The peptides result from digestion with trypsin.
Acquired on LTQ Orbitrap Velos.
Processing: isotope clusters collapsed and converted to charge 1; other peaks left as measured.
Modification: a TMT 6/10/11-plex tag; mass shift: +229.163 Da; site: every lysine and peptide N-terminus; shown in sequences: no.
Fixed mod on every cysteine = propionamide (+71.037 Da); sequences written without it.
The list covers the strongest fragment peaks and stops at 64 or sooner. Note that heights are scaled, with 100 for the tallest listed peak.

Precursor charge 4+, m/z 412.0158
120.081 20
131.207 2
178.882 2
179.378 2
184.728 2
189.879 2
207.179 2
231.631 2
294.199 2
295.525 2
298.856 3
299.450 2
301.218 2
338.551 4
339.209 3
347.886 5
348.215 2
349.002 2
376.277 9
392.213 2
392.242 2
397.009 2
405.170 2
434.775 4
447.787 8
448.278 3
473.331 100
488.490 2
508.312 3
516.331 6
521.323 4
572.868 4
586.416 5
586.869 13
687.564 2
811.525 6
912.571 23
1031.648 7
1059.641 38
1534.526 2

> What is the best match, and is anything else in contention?
KSHTFLPK
ID confidence: good, 95%

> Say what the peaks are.
y1 (376.28), y2 (473.33), y3 (586.42), b3 (811.53), b4 (912.57), b5 (1059.64), b6^2 (586.87), b4-18^2 (447.79), b4-17^2 (448.28), b5-18^2 (521.32), a5 (1031.65), F immonium (120.08)

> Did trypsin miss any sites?
Missed after K1; count 1.

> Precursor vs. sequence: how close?
The theoretical m/z is 412.0156, which gives an error of +0.6 ppm.

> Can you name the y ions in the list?
y1, y2 and y3.

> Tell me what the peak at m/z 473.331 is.
The peak at m/z 473.331 belongs to y2, i.e. the last 2 residues (PK), charge 1+.